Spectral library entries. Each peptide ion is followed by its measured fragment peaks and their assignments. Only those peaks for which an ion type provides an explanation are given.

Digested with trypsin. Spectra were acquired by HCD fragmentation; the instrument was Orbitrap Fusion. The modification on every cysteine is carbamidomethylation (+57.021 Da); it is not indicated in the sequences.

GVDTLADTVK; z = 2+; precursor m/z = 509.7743
Mz=862.451 | i=60 | annotation=y8 / Mz=844.440 | i=15 | annotation=y8-H2O / Mz=747.424 | i=23 | annotation=y7 / Mz=646.376 | i=24 | annotation=y6 / Mz=533.292 | i=35 | annotation=y5 / Mz=500.770 | i=4 | annotation=parent-H2O 2+ /
Mz=468.247 | i=2 | annotation=b5-H2O / Mz=462.255 | i=9 | annotation=y4 / Mz=422.724 | i=7 | annotation=y8-H2O 2+ / Mz=401.202 | i=5 | annotation=internal DTLA / Mz=387.188 | i=3 | annotation=internal ADTV / Mz=373.170 | i=5 | annotation=b4 /
Mz=355.161 | i=6 | annotation=b4-H2O / Mz=347.228 | i=13 | annotation=y3 / Mz=330.166 | i=3 | annotation=internal DTL / Mz=312.154 | i=5 | annotation=internal DTL-H2O / Mz=288.118 | i=4 | annotation=internal ADT / Mz=272.122 | i=8 | annotation=b3 /
Mz=270.109 | i=2 | annotation=internal ADT-H2O / Mz=246.181 | i=5 | annotation=y2 / Mz=157.097 | i=26 | annotation=b2 / Mz=147.113 | i=11 | annotation=y1 / Mz=130.086 | i=4 | annotation=y1-NH3 / Mz=129.102 | i=100 | annotation=a2
ID confidence: almost certain

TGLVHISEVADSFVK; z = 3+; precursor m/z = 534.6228
Mz=981.493 | i=13 | annotation=y9 / Mz=837.449 | i=13 | annotation=b8 / Mz=666.347 | i=34 | annotation=y6 / Mz=616.322 | i=11 | annotation=y11 2+ / Mz=595.311 | i=20 | annotation=y5 / Mz=508.286 | i=12 | annotation=b5 /
Mz=480.284 | i=12 | annotation=y4 / Mz=246.181 | i=15 | annotation=y2 / Mz=159.076 | i=13 | annotation=b2 / Mz=147.113 | i=27 | annotation=y1 / Mz=130.086 | i=17 | annotation=y1-NH3 / Mz=129.102 | i=37 | annotation=y1-H2O /
Mz=120.081 | i=100 | annotation=imm. F
ID confidence: almost certain